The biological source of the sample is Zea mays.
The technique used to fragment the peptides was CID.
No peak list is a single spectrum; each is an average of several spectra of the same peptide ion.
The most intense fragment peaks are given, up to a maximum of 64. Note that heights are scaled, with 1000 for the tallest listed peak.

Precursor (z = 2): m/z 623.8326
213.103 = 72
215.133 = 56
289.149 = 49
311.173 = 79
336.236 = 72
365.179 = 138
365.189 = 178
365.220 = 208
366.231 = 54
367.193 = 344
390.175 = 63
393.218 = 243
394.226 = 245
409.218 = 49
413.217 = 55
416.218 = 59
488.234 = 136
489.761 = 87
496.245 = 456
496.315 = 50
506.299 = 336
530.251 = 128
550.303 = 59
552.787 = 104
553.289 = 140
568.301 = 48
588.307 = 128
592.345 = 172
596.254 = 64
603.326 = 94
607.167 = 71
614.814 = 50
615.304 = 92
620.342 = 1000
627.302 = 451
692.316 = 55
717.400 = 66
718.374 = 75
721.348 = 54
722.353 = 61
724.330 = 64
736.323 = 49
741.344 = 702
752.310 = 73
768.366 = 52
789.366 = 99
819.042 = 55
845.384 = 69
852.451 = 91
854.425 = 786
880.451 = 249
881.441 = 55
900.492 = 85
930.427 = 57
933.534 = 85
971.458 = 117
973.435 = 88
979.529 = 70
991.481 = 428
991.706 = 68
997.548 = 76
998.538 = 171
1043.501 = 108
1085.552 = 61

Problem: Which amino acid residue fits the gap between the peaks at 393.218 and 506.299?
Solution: The step is 113.081; leucine or isoleucine (L/I) has residue mass 113.084 and matches it.

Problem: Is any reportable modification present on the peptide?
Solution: No, there is none to report.

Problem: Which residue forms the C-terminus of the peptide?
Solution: It is lysine (K).

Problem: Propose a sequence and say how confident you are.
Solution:
* AALHINPYYGK | confident

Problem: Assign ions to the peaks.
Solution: y3 = 367.193; y4 = 530.251; y5 = 627.302; y6 = 741.344; y7 = 854.425; y8 = 991.481; y8^2 = 496.245; y9^2 = 552.787; y10^2 = 588.307; b4 = 393.218; b5 = 506.299; b6 = 620.342; b7 = 717.400; b8 = 880.451; a4 = 365.220; a6 = 592.345; a8 = 852.451; prec-H2O^2 = 614.814; prec-NH3^2 = 615.304; int. HIN = 365.189; int. INPY = 488.234; y9^2 iso1 = 553.289; b8 iso1 = 881.441

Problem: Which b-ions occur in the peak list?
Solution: b4, b5, b6, b7 and b8.

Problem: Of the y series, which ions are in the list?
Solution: y3, y4, y5, y6, y7, y8, y9 and y10.

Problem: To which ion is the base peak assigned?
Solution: m/z 620.342 is b6: the first 6 residues (AALHIN), charge 1+.

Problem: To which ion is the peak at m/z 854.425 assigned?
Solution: It is y7 at m/z 854.425: the last 7 residues (INPYYGK), charge 1+.